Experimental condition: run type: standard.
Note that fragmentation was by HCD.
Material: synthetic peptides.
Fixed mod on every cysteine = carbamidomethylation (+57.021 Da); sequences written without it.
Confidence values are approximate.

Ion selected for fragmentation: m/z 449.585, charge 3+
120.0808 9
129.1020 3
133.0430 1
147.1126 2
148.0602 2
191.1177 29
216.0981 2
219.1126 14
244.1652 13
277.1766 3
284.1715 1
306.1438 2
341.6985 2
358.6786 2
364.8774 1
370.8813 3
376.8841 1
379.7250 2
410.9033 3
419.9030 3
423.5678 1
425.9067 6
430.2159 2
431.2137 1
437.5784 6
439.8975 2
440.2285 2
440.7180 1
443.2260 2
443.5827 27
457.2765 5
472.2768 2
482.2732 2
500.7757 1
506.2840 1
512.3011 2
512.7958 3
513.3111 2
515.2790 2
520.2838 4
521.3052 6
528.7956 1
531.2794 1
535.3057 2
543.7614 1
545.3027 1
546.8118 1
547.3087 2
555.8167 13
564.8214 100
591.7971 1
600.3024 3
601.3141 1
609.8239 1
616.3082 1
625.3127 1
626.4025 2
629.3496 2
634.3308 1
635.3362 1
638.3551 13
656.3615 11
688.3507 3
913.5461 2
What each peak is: 120.0808 imm. F, 129.1020 y1-H2O+, 147.1126 y1+, 191.1177 a2+, 216.0981 internal SQ, 219.1126 b2+, 284.1715 y2+, 306.1438 b3+, 376.8841 y10+++, 425.9067 y11+++, 443.5827 p-H2O+++, 457.2765 y8++, 512.3011 y9-H2O++, 512.7958 y9-NH3++, 513.3111 y4+, 521.3052 y9++, 555.8167 y10-H2O++, 564.8214 y10++, 626.4025 y5+, 629.3496 y11-H2O++, 638.3551 y11++, 913.5461 y8+
Possible identities:
#1 AFSQSSILTKHK: 99%
Mods: none | Calculated monoisotopic mass: 1345.7354 Da | Matched intensity: 72% | Precursor neutral mass: 1345.733 Da | Order not fixed by the main ion series: S5-I7, T9-K10